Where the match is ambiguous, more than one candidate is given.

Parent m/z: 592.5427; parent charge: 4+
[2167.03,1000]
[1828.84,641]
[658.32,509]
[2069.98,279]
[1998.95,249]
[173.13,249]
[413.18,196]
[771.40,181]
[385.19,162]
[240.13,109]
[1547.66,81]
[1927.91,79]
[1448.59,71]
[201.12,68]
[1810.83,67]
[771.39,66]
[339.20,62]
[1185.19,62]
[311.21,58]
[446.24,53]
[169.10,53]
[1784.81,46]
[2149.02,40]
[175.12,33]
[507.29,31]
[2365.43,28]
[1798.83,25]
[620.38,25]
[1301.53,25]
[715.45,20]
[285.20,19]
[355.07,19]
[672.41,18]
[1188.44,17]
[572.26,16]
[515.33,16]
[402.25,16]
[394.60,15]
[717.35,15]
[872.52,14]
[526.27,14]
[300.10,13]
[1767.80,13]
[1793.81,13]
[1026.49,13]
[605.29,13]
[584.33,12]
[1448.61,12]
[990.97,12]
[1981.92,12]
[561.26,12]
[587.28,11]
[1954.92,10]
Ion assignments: 175.12 is y1 +R, 605.29 is y5, 1188.44 is y11, 1301.53 is y12 +L, 1448.59 is y13 +F, 1547.66 is y14 +V, 1828.84 is y17 +PAI, 1927.91 is y18 +V, 1998.95 is y19 +A, 2069.98 is y20 +A, 2167.03 is y21 +P, 201.12 is b2 +TV, 587.28 is y5-H2O, 1810.83 is y17-H2O, 1981.92 is y19-NH3, 990.97 is y19-H2O 2+, 1026.49 is y20-H2O 2+, 2149.02 is y21-H2O, 173.13 is a2, 169.10 is int PA, 240.13 is int PAA, 339.20 is int VPAA, 507.29 is int PAAVPA
Top candidate: TVPAAVPAIVFLSGGQSEEEATR plus a calcium ion in place of two protons (+37.947 Da), site not determined
Confidence: fairly high

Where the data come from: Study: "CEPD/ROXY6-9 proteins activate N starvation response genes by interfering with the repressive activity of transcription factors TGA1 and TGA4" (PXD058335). The biological material was derived from Arabidopsis thaliana. Sample details: strain: Col-0; material: root; treatment: biotin 150 µM, 1 h; extract: streptavidin pull-down of biotinylated proteins. Proteolysis was carried out with trypsin. These spectra were measured on Q Exactive HF. The peak lists were processed by MaxQuant, which moves fragments of known charge to their 1+ m/z.